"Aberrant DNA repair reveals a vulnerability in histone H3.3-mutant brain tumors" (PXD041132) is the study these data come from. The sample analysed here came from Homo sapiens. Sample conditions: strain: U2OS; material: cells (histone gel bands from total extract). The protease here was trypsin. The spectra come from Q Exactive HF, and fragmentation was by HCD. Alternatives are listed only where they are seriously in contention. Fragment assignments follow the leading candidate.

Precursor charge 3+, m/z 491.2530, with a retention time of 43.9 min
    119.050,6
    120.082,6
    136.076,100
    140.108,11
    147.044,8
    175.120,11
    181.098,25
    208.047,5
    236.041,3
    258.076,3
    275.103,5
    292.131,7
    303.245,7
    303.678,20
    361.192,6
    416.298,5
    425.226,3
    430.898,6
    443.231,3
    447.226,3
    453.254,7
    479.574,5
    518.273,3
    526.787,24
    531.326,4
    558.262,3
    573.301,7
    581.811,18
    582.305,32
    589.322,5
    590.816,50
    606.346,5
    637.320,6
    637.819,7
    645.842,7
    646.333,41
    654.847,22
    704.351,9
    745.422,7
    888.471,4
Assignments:
120.082 → Imm-F
136.076 → Imm-Y
175.120 → y1
275.103 → b2-NH3
292.131 → b2
303.678 → y4^2+
361.192 → y5^2+
447.226 → int(FK[Propionyl]D)
453.254 → y6^2+
518.273 → y7-NH3^2+
526.787 → y7^2+
581.811 → y8-H2O^2+
582.305 → y8-NH3^2+
589.322 → y4-NH3
590.816 → y8^2+
606.346 → y4
645.842 → y9-H2O^2+
646.333 → y9-NH3^2+
654.847 → y9^2+
704.351 → y5-NH3
888.471 → y6-NH3
Best candidate: YQQFK[Propionyl]DFQRR, probability 90%
Modified residues: propionylation on K5
Share of listed intensity explained: 75%
Backbone bonds with an ion: 7 of 9
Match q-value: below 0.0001
Measured neutral mass: 1470.737 Da